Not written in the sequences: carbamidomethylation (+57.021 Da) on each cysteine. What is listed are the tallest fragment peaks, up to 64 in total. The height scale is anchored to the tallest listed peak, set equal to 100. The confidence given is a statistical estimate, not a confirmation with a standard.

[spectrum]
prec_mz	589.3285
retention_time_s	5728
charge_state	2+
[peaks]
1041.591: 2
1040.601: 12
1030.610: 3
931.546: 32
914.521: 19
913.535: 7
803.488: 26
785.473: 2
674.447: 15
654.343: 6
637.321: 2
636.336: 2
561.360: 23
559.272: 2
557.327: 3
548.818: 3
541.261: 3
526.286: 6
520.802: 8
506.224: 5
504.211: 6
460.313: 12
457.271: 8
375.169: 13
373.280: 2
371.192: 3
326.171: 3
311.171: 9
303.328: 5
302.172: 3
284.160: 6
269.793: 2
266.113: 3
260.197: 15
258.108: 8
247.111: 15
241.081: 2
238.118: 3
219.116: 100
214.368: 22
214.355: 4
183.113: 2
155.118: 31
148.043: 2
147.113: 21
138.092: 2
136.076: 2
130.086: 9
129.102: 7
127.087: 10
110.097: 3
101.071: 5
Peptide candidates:
- M[+15.9949]VQEITSIIK [99%]
Modified residues: oxidation on M1
Elemental formula: C51H92N12O17S
Precursor error: +0.0 ppm
Share of listed intensity explained: 73%
Bonds covered: 9 of 9
Order not fixed by the main ion series: none
Marked peaks:
- 219.12: a2
- 931.55: y8
- 803.49: y7
- 561.36: y5
- 147.11: y1
- 914.52: y8-NH3
- 247.11: b2
- 674.45: y6
- 260.20: y2
- 375.17: b3
- 460.31: y4
- 130.09: y1-NH3
- 311.17: b3-CH4SO
- 258.11: int(QE)
- 457.27: y8-H2O^2
- 913.54: y8-H2O
- 129.10: y1-H2O
- 504.21: b4
- 284.16: int(ITS-H2O)
- 654.34: b6-CH4SO
- 101.07: immonium Q
- 557.33: prec-CH4SO^2
- 1030.61: y9
- 371.19: int(QEI)
- 302.17: int(ITS)
- 373.28: y3
- 183.11: b2-CH4SO
- 785.47: y7-H2O

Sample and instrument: Organism(s): Nautilia sp. PV-1. Cells lysed in Laemmli buffer with sonication and urea, SDS-PAGE gel bands trypsin-digested, peptides desalted on a precolumn and separated on a 75 µm nano column; label-free spectral counting on Q Exactive HF with nanoelectrospray. Conditions of this sample: strain: PV-1; material: cells; genome: NZ_CP026530. The proteins were cleaved with trypsin. Mass spectrometer used: Q Exactive HF.